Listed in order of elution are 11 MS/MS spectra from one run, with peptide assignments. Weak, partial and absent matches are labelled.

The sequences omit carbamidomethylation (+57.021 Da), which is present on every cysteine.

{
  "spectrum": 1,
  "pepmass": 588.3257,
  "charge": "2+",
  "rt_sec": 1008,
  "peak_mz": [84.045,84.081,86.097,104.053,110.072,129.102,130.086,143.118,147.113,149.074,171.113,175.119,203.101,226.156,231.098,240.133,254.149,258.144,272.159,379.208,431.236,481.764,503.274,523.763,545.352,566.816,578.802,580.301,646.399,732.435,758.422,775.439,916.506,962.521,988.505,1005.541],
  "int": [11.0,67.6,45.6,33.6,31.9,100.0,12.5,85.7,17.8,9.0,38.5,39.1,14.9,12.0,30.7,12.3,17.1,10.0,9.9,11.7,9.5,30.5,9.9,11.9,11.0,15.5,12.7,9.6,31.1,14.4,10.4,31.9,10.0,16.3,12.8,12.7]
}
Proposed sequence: GLTEETAK[Carbamyl]KR, tentative, 50%; alternatively GLTEETAKK[Carbamyl]R, speculative, 35%
Peak assignments for the leading candidate: imm(E-H2O) 84.045; imm(K-NH3) 84.081; imm(L/I) 86.097; a2+ 143.118; b2+ 171.113; y1+ 175.119; internal TE-CO 203.101; internal TE 231.098; b3-H2O+ 254.149; b3+ 272.159; y8++ 503.274; y4+ 545.352; y5+ 646.399; y6-NH3+ 758.422; y6+ 775.439; y8-NH3+ 988.505; y8+ 1005.541

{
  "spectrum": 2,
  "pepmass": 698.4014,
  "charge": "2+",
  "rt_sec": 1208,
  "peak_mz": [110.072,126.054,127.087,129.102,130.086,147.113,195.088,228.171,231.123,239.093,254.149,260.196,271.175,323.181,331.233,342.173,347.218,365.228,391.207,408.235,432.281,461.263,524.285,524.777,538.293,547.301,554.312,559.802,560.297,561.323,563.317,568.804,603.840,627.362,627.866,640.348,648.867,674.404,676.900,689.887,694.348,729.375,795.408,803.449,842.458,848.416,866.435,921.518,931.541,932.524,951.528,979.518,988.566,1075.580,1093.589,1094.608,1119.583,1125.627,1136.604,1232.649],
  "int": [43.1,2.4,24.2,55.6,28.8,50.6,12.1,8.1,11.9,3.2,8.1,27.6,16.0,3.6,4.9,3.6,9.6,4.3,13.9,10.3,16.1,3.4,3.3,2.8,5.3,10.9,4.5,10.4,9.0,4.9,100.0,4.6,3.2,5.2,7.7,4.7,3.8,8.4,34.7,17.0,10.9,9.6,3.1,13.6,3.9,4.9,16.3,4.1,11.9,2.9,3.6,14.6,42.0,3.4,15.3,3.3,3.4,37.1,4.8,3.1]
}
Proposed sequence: VK[Carbamyl]HGKEIETAIK, fair, 80%; alternatively [Carbamyl]-VKHGKEIETAIK, speculative, 5%
Peak assignments for the leading candidate: imm(H) 110.072; y1-H2O+ 129.102; y1-NH3+ 130.086; y1+ 147.113; internal HG 195.088; b2-NH3+ 254.149; y2+ 260.196; b2+ 271.175; internal HGK 323.181; y3+ 331.233; b3-NH3+ 391.207; b3+ 408.235; y4+ 432.281; b9-H2O++ 524.285; b9-NH3++ 524.777; y10-H2O++ 554.312; b10-H2O++ 559.802; b10-NH3++ 560.297; y5+ 561.323; y10++ 563.317; b10++ 568.804; y11-NH3++ 640.348; y11++ 648.867; y6+ 674.404; parent-NH3++ 689.887; y7+ 803.449; y8+ 931.541; y9+ 988.566; b10-NH3+ 1119.583; y10+ 1125.627; b10+ 1136.604

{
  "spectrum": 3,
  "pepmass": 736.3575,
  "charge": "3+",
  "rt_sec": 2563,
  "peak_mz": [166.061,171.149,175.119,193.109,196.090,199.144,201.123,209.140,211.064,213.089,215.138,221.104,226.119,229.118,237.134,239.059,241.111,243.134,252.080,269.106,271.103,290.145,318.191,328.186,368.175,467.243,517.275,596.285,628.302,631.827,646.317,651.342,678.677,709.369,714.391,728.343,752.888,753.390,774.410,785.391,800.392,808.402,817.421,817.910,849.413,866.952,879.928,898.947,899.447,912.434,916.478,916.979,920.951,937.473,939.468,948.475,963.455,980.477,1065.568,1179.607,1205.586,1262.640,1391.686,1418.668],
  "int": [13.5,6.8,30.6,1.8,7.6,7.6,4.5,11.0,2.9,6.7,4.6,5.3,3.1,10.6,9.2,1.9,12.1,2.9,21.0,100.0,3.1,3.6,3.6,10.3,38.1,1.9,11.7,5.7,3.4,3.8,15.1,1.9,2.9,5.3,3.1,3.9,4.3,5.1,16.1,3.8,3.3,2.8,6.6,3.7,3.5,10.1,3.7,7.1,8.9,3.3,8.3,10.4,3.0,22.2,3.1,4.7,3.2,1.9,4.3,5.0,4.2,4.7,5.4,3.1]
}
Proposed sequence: no peptide assigned

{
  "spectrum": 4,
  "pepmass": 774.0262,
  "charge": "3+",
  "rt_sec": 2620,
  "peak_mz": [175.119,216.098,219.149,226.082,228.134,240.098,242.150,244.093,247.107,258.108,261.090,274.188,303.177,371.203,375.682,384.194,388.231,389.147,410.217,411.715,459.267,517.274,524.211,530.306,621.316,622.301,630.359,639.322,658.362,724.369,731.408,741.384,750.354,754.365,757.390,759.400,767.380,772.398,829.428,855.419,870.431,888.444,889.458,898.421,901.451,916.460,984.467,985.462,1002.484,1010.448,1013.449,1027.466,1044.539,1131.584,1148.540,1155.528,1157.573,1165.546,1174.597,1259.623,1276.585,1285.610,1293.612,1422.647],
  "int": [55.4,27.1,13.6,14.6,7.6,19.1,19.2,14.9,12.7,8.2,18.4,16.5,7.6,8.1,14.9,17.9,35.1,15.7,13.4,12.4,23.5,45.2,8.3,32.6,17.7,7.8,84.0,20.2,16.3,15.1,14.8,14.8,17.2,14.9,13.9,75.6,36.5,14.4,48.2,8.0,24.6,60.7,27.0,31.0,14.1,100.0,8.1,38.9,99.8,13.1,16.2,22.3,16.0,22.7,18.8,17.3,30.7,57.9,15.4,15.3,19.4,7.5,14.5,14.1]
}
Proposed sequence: TK[Carbamyl]HTQQMEQYNEELENVR, good, 90%
Chemical formula: C95H150N30O36S | Calculated mass: 2319.0550 Da | Share of listed intensity explained: 63%
Peak assignments: y1+ 175.119; internal NE-CO 216.098; internal NE-H2O 226.082; internal EQ-H2O 240.098; internal NE 244.093; internal EQ 258.108; internal ME 261.090; y2+ 274.188; y3-NH3+ 371.203; b6-NH3++ 375.682; b6++ 384.194; y3+ 388.231; internal QME 389.147; b3+ 410.217; y4+ 517.274; b5-H2O+ 621.316; b5-NH3+ 622.301; y5+ 630.359; b5+ 639.322; y6-H2O+ 741.384; b6-NH3+ 750.354; y6+ 759.400; b6+ 767.380; y7-H2O+ 870.431; y7+ 888.444; b7+ 898.421; y8-H2O+ 984.467; y8-NH3+ 985.462; y8+ 1002.484; b8+ 1027.466; b9+ 1155.528; y9+ 1165.546; y10-NH3+ 1276.585; y10+ 1293.612; y11+ 1422.647

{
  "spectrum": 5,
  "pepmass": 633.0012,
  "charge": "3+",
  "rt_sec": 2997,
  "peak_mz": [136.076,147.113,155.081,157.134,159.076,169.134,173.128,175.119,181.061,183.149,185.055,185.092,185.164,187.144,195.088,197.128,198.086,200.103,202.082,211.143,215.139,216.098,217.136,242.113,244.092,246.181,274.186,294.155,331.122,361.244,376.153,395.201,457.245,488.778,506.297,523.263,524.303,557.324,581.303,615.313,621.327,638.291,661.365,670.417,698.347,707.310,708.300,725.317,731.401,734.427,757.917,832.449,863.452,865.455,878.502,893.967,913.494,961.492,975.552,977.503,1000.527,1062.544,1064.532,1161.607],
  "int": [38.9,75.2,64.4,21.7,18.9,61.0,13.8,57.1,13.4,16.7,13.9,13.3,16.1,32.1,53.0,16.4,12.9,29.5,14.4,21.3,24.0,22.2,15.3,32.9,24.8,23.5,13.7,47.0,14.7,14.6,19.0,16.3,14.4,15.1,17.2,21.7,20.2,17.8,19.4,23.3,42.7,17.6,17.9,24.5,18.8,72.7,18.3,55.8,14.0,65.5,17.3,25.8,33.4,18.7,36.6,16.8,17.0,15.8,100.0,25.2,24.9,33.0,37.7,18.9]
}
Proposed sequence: GHVTQDSPVPGSPLYTIK selected as M+1, firm, 99%
Chemical formula: C85H134N22O27 | Calculated mass: 1894.9789 Da | Share of listed intensity explained: 38%
Peak assignments: imm(Y) 136.076; y1+ 147.113; b2+ 195.088; internal PGS 242.113; b3+ 294.155; internal QDS 331.122; y3+ 361.244; b4+ 395.201; y4-H2O+ 506.297; b5+ 523.263; y4+ 524.303; internal PGSPLY 615.313; b6+ 638.291; b7-H2O+ 707.310; b7-NH3+ 708.300; b7+ 725.317; y8+ 878.502; y9+ 975.552

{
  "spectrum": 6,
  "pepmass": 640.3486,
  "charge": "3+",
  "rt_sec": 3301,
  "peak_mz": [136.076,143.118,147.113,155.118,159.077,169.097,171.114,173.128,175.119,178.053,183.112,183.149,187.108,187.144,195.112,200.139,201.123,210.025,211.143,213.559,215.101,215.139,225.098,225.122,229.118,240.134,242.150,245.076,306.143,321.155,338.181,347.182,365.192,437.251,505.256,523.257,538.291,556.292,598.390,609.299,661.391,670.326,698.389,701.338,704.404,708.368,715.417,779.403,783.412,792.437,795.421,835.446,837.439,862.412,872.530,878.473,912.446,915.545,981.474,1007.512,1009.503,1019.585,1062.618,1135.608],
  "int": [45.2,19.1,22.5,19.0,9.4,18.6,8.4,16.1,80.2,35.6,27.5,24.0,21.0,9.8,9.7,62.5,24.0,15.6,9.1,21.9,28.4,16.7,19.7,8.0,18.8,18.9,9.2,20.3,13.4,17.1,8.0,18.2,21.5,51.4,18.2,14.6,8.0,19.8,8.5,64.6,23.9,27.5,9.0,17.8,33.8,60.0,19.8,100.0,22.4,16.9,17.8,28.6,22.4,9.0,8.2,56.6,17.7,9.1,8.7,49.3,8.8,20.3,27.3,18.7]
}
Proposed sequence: NIHSAFLKEVAVGDVYR selected as M+1, firm, 99%
Chemical formula: C87H136N24O25 | Calculated mass: 1917.0108 Da | Share of listed intensity explained: 61%
Peak assignments: imm(Y) 136.076; internal VA-CO 143.118; internal SA 159.077; internal VA 171.114; y1+ 175.119; internal DV-CO 187.108; a2+ 200.139; internal EV-CO 201.123; internal DV 215.101; internal HS 225.098; internal EV 229.118; internal SAF 306.143; y2-NH3+ 321.155; y2+ 338.181; b3-H2O+ 347.182; b3+ 365.192; y3+ 437.251; b5-H2O+ 505.256; b5+ 523.257; y5+ 609.299; b6+ 670.326; y12++ 698.389; y6+ 708.368; y7+ 779.403; b7+ 783.412; y15-NH3++ 837.439; y8+ 878.473; y9+ 1007.512; y10+ 1135.608

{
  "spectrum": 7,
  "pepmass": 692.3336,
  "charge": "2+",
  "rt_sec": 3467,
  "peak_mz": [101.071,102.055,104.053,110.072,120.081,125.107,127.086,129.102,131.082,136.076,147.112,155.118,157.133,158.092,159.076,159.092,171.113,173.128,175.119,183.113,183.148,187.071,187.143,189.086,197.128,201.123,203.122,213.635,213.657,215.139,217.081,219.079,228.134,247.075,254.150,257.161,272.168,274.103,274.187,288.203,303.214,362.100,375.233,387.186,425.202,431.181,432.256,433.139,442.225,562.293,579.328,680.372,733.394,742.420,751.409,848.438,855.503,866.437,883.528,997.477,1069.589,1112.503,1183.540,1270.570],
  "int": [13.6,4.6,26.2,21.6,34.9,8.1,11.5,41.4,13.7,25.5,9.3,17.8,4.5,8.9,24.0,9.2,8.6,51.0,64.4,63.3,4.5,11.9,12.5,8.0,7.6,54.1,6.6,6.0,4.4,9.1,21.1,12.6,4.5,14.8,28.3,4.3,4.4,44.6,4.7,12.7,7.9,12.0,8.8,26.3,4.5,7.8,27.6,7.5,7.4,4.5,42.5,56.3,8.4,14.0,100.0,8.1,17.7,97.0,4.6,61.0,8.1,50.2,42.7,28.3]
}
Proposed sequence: no peptide assigned

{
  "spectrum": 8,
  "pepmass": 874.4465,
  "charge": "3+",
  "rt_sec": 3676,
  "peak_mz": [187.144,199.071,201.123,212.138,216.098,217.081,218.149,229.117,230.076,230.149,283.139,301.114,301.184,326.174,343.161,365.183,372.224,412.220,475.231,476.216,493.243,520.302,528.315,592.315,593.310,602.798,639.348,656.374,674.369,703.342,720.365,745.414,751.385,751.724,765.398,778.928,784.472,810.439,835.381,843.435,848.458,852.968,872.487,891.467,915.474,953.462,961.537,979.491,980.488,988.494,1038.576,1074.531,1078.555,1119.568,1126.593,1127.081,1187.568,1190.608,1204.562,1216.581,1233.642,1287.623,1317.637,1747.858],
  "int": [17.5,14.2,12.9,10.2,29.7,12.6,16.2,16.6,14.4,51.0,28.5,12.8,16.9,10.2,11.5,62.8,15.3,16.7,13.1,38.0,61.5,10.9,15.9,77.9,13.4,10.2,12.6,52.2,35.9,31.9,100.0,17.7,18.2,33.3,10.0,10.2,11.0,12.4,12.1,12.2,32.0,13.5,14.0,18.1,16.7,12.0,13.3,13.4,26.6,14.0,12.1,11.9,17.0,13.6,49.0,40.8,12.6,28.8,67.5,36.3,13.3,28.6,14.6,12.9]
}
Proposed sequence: TKTTLEAENTDLANDLK[Carbamyl]QVQM[Oxidation]AK, good, 90%
Chemical formula: C108H185N31O42S | Calculated mass: 2620.3014 Da | Share of listed intensity explained: 64%
Peak assignments: internal TD-H2O 199.071; y2-NH3+ 201.123; b2-H2O+ 212.138; internal NT 216.098; internal TD 217.081; y2+ 218.149; internal DL 229.117; internal ND 230.076; b2+ 230.149; internal AND 301.114; y3-CH4SO+ 301.184; internal NDL 343.161; y3+ 365.183; y4-H2O+ 475.231; y4-NH3+ 476.216; y4+ 493.243; y5-CH4SO+ 528.315; y5+ 592.315; b11++ 602.798; y6-CH4SO+ 656.374; b6+ 674.369; y6-NH3+ 703.342; y6+ 720.365; b7+ 745.414; y7+ 891.467; b9+ 988.494; y9+ 1119.568; y21-H2O++ 1187.568; b11+ 1204.562; y10-NH3+ 1216.581; y10+ 1233.642; y11-NH3+ 1287.623; b12+ 1317.637; y15+ 1747.858

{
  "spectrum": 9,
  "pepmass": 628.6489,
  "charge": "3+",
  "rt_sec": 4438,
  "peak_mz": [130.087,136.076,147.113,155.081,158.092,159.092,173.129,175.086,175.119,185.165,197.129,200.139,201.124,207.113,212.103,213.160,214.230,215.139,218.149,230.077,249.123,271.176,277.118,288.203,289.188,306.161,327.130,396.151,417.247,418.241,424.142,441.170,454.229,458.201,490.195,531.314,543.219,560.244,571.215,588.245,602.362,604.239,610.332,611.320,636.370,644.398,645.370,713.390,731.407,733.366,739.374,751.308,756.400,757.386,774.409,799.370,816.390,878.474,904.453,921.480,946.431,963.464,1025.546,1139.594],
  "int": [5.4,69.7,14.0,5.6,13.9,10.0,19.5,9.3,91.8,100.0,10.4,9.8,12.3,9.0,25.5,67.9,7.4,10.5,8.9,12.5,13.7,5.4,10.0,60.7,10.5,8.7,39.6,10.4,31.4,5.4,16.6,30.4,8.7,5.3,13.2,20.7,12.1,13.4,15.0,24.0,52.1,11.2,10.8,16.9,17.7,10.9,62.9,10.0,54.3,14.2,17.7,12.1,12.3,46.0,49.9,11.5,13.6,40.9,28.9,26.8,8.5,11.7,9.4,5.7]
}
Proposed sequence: VLYPNDNFFEGK[Carbamyl]ELR, good, 90%
Chemical formula: C86H126N22O26 | Calculated mass: 1882.9214 Da | Share of listed intensity explained: 62%
Peak assignments: imm(Y) 136.076; y1-NH3+ 158.092; y1+ 175.119; a2+ 185.165; internal PN 212.103; b2+ 213.160; internal ND 230.077; internal FE-CO 249.123; y2-NH3+ 271.176; internal FE 277.118; y2+ 288.203; internal PND 327.130; y3+ 417.247; internal PNDN 441.170; internal YPND 490.195; internal PNDNF 588.245; y5+ 645.370; y6-H2O+ 756.400; y6-NH3+ 757.386; y6+ 774.409; b7-NH3+ 799.370; b7+ 816.390; y7-NH3+ 904.453; y7+ 921.480; b8-NH3+ 946.431; b8+ 963.464

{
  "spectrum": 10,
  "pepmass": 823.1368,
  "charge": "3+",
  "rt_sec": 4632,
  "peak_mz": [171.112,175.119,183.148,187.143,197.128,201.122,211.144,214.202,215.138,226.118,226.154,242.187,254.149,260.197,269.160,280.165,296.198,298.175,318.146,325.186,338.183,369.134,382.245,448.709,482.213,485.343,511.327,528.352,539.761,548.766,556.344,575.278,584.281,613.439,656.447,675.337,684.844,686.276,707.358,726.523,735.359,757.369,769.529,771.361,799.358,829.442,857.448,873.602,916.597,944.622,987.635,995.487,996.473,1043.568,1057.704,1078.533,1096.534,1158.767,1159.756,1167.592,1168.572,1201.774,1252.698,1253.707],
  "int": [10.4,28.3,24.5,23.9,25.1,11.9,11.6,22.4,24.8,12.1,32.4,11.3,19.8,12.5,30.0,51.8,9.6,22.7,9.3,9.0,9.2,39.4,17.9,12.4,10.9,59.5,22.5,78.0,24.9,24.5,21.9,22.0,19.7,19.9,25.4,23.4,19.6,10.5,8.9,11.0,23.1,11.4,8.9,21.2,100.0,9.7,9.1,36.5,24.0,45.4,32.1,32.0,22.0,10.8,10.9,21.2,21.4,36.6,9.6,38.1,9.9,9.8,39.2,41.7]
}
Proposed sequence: ACHLM[Oxidation]GLPVTAVTLAFLKPK[Carbamyl]IK, tentative, 45%; alternatively ACHLM[Oxidation]GLPVTAVTLAFLK[Carbamyl]PKIK, speculative, 20%; alternatively another sequence or form, speculative, 35%
Peak assignments for the leading candidate: y2-H2O+ 242.187; y2+ 260.197; internal PVT-H2O 280.165; internal PVT 298.175; internal LM[Oxidation]G 318.146; b3+ 369.134; internal PK[Carbamyl]I 382.245; b8++ 448.709; b4+ 482.213; y4-NH3+ 511.327; y4+ 528.352; b10-H2O++ 539.761; b10++ 548.766; b11-H2O++ 575.278; b11++ 584.281; y5+ 656.447; b13-H2O++ 675.337; b6+ 686.276; b7-CH4SO+ 735.359; y6+ 769.529; a7+ 771.361; b7+ 799.358; y7+ 916.597; y8+ 987.635; b9+ 995.487; b10+ 1096.534; y10+ 1201.774

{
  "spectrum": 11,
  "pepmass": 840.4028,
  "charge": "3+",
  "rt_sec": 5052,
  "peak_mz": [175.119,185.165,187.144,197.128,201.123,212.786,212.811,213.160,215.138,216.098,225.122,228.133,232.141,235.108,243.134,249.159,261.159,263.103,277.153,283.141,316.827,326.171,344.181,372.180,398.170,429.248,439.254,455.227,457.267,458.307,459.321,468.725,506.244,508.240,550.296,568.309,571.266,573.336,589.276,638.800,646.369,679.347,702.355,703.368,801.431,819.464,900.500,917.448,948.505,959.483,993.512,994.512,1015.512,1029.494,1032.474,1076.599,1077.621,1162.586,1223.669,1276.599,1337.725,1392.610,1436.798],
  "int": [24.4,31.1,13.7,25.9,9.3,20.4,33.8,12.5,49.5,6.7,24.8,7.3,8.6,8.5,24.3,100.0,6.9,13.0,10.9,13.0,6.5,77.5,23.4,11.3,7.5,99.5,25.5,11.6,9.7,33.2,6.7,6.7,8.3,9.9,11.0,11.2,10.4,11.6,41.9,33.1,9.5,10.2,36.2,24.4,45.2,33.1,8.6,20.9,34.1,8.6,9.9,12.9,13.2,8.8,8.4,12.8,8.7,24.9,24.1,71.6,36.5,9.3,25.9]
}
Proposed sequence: YIDTNDDNMVNFKEFVDLLGR selected as M+1, good, 95%
Chemical formula: C111H168N28O37S | Calculated mass: 2517.1846 Da | Share of listed intensity explained: 25%
Peak assignments: y1+ 175.119; y2+ 232.141; a2+ 249.159; b2+ 277.153; y4+ 458.307; y5+ 573.336; y7+ 819.464; y8+ 948.505; y9+ 1076.599; y10+ 1223.669; y11+ 1337.725; y12+ 1436.798

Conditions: The material is from Dreissena polymorpha. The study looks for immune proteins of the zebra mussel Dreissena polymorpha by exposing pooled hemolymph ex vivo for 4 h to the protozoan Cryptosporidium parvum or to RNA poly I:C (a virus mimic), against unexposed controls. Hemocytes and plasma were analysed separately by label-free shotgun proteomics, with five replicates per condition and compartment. Peptides were produced with trypsin as the protease. Mass spectrometer: Q Exactive HF.